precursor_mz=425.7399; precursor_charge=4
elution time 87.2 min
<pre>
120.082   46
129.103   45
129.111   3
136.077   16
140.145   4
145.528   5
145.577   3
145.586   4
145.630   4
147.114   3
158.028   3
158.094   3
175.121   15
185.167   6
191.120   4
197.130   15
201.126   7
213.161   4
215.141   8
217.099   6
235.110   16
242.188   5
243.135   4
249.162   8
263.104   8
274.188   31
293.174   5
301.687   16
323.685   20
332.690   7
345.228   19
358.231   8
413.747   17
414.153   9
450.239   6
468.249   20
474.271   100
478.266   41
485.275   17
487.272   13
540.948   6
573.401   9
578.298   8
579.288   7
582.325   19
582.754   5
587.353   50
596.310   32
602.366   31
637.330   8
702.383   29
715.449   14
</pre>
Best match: ELKDQIEELKAEVR (prob. 0.99)
Modifications: none | Formula: C73H126N20O26 | Monoisotopic mass: 1698.9152 Da | Precursor mass error: +9.0 ppm | Intensity explained: 48% | Bond coverage: 7 of 13 | Source protein: EVI5-like protein (EVI5L, Q96CN4) | Position in protein: 691-704 | Measured neutral mass: 1698.930 Da
Assigned peaks: 175.121 -> y1 | 274.188 -> y2 | 474.271 -> y4 | 602.366 -> y5 | 301.687 -> y5^2+ | 715.449 -> y6 | 358.231 -> y6^2+ | 487.272 -> y8^2+ | 243.135 -> b2 | 158.094 -> y1-NH3 | 293.174 -> y5-NH3^2+ | 413.747 -> y7-H2O^2+ | 478.266 -> y8-H2O^2+ | 468.249 -> b4-H2O | 596.310 -> b5-H2O | 215.141 -> a2 | 242.188 -> int(LK) | 485.275 -> int(LKDQ)

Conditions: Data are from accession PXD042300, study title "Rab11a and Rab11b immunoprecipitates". Species sampled: Homo sapiens. Sample details: strain: HEK293T; material: cell lysate immunoprecipitate; genotype: transient overexpression of 3xFLAG-RAB11B; treatment: pull-down bait: FLAG-RAB11B; extract: anti-FLAG M2 immunoprecipitate, SDS-PAGE in-gel trypsin digest. The proteins underwent trypsin digestion. The measurements used Q Exactive HF as the mass spectrometer and HCD for fragmentation.